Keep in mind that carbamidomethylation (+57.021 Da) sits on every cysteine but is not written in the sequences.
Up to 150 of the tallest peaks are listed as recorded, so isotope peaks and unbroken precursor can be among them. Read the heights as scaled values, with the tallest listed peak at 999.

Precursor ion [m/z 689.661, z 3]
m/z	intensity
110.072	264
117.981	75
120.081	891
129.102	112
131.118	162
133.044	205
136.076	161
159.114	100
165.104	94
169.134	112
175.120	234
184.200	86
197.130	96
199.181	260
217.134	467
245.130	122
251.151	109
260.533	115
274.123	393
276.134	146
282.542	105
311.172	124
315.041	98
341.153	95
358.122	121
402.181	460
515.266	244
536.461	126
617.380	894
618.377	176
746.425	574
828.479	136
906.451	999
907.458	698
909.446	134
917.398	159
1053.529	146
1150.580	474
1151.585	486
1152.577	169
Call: LCQICQNPFCEPVFVR
How sure: firm, 99%
PTMs: only the fixed ones
Chemical formula: C90H139N25O25S3
Cleavages seen: 9 of 15
Source protein: Transforming growth factor-beta receptor-associated protein 1 (TGFBRAP1, Q8WUH2)
Organism: Homo sapiens
Neutral mass: 2065.961 Da
Order taken from the database: L1-C2, C5-N7, P12-V15
Ions assigned:
906.451 y7
617.380 y5
120.081 Imm-F
907.458 y7 iso1
746.425 y6
1151.585 y9 iso1
1150.580 y9
217.134 int PF-CO
402.181 b3
274.123 b2
515.266 b4
175.120 y1
133.044 Imm-C(cam)
917.398 b7
1053.529 y8
245.130 int PF
169.134 int PV-CO
197.130 int PV

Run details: The sample analysed here came from Homo sapiens. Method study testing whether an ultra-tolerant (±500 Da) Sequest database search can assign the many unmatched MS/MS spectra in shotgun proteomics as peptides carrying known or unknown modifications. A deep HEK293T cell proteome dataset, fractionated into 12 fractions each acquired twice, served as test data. Experimental condition: strain: HEK293T; material: cells; method: Q Exactive, data-dependent MS/MS. Digestion protease: trypsin. Peptide fragmentation: HCD.